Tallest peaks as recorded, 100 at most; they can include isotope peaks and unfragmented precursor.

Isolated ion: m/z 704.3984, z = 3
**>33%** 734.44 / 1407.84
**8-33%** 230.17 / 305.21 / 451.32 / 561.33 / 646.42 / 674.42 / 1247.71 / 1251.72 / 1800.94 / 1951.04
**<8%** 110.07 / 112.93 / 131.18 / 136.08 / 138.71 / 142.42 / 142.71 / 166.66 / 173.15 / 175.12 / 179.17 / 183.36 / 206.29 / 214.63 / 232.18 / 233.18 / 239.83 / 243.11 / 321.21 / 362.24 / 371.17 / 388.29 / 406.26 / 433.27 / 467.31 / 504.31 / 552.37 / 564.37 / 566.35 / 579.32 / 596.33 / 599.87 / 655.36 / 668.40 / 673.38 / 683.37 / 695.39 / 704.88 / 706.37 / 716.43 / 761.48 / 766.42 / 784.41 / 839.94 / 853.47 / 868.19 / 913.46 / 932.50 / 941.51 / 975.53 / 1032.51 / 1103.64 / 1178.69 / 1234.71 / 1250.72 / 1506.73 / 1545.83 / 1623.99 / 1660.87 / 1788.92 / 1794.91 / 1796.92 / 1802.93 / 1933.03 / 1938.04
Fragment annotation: y1 +K(tmtpro) = 451.32, y2 +D = 566.35, y3 +E = 695.39, y4 +A = 766.42, y5 2+ +K(tmtpro) = 599.87, y9 2+ = 853.47, b1 +(tmtpro)-T = 406.26, b3 +YN = 683.37, b4 +T = 784.41, b5 +E = 913.46, b6 2+ +K(tmtpro) = 673.38, b8 +AE = 1545.83, b9 +D = 1660.87, Imm-Y = 136.08, tag ion = 305.21
Proposed sequence: (tmtpro)-TYNTEK(tmtpro)AEDK(tmtpro)
Confidence in the match: fairly confident, 90%
Modifications: a TMTpro tag on the N-terminus, a TMTpro tag on K6 and a TMTpro tag on K10 | Formula: C74[13C]21H154N16[15N]6O30 | Monoisotopic mass: 2110.1728 Da | Error: +0.3 ppm | Intensity explained: 17% | Backbone bonds with an ion: 8 of 9 | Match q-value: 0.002 | Protein: Transmembrane 9 superfamily member 2 (Tm9sf2, P58021) | Residues: 126-135 | Species: Mus musculus | Residues whose order the peaks leave open: Y2-N3

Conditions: Sample from Mus musculus. Conditions of this sample: strain: C57BL/6J; genotype: wild type; mixed in run: ages 6, 15, 24 and 30 months. Peptides were produced with trypsin as the protease. The experiment used Orbitrap Fusion Lumos as its mass spectrometer.